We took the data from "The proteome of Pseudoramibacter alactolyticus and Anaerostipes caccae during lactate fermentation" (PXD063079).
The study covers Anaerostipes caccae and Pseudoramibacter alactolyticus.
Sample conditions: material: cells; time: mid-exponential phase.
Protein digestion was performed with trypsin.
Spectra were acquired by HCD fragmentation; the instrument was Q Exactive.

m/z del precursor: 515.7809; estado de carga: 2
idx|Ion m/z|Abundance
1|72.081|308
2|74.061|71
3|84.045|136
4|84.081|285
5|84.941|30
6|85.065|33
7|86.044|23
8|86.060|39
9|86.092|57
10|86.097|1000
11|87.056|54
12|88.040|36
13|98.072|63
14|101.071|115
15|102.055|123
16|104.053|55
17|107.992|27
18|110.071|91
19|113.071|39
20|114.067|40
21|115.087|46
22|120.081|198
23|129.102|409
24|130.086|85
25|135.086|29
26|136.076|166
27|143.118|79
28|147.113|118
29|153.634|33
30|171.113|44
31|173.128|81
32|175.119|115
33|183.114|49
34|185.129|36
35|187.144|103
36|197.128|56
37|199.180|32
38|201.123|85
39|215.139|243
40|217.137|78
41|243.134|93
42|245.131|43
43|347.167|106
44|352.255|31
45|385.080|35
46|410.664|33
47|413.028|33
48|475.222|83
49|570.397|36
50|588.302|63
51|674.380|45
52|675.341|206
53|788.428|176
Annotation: 84.045 (immonium E-18), 86.097 (immonium L/I), 88.040 (immonium D), 101.071 (immonium Q), 102.055 (a1), 175.119 (y1), 215.139 (a2), 243.134 (b2), 347.167 (y3), 475.222 (y4), 588.302 (y5), 675.341 (y6), 788.428 (y7)
Call: ELLSIQGDR
Confidence: confident
Mods: none
Molecular formula: C43H75N13O16
Intensity explained: 44%
Backbone bonds with an ion: 6 of 8
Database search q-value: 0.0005
Precursor neutral mass: 1029.547 Da